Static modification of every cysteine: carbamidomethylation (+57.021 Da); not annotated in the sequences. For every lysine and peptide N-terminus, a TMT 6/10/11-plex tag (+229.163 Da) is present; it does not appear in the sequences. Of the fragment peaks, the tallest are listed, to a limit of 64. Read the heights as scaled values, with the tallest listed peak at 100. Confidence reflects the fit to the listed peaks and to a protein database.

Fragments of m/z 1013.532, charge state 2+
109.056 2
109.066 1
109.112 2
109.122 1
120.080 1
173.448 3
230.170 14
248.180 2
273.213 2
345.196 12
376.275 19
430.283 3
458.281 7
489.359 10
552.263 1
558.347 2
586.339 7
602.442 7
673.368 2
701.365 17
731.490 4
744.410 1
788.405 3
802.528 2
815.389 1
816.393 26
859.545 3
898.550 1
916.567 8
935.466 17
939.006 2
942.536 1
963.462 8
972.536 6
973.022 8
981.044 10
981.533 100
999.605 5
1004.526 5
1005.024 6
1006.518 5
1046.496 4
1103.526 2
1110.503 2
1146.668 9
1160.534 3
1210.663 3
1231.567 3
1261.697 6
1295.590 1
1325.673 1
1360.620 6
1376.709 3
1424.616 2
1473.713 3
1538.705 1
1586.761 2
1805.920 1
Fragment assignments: {"376.275": "y(1) +K", "489.359": "y(2) +I", "602.442": "y(3) +I", "731.490": "y(4) +E", "802.528": "y(5) +A", "859.545": "y(6) +G", "916.567": "y(7) +G", "1210.663": "y(9) +FM[Oxidation]", "345.196": "b(1) +D", "458.281": "b(2) +L", "586.339": "b(3) +Q", "701.365": "b(4) +D", "816.393": "b(5) +D", "963.462": "b(6) +F", "1110.503": "b(7) +M[Oxidation]", "1424.616": "b(11)", "898.550": "y(7)-H2O", "999.605": "y(8)-CH4SO", "1146.668": "y(9)-CH4SO", "1261.697": "y(10)-CH4SO", "1046.496": "b(7)-CH4SO", "1103.526": "b(8)-CH4SO", "1160.534": "b(9)-CH4SO", "1360.620": "b(11)-CH4SO", "1473.713": "b(12)-CH4SO", "430.283": "a(2)", "558.347": "a(3)", "673.368": "a(4)", "935.466": "a(6)", "981.533": "parent-CH4SO²⁺", "1004.526": "parent-H2O²⁺", "1005.024": "parent-NH3²⁺", "120.080": "F immonium", "230.170": "intact tag"}
Candidate: DLQDDFM[Oxidation]GGAEIIK - near certain, 99%
Explained intensity: 83%; Bond coverage: 13 of 13; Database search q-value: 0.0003; Protein: Elongation factor 2 (LOS1, Q9ASR1); Residues: 544-557; Order not fixed by the main ion series: none

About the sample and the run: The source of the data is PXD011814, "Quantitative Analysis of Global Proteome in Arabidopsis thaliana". In terms of species, the sample is from Arabidopsis thaliana. Cleaved with trypsin. MS/MS on Q Exactive, fragmentation by HCD.